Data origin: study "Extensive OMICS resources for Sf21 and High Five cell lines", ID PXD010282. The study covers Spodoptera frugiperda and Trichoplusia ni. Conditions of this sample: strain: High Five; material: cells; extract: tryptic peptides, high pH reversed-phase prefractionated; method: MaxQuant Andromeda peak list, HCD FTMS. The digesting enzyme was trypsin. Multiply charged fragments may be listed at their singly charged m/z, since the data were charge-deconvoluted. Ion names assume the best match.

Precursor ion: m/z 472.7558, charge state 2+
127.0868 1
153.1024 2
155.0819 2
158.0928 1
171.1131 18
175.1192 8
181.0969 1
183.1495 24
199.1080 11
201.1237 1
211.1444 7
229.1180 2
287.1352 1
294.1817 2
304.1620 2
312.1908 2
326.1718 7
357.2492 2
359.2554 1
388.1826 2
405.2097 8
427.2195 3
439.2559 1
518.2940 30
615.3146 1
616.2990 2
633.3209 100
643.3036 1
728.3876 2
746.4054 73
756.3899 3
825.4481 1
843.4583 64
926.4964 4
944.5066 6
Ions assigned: 175.12 [y1]; 304.16 [y2]; 405.21 [y3]; 518.29 [y4]; 633.32 [y5]; 746.41 [y6]; 843.46 [y7]; 199.11 [b2]; 312.19 [b3]; 427.22 [b4]; 158.09 [y1-NH3]; 287.14 [y2-NH3]; 388.18 [y3-NH3]; 615.31 [y5-H2O]; 616.30 [y5-NH3]; 728.39 [y6-H2O]; 825.45 [y7-H2O]; 181.10 [b2-H2O]; 294.18 [b3-H2O]; 171.11 [a2]; 944.51 [p]; 183.15 [int PI-CO]; 201.12 [int ID-CO]; 211.14 [int PI]; 229.12 [int ID]; 326.17 [int PID]; 439.26 [int PIDL]
Candidate sequences: {"TPIDLTER": "99%"}
PTMs: none
Chemical formula: C40H69N11O15
Error: -0.4 ppm
Share of listed intensity explained: 96%
Stretches of unproven order: none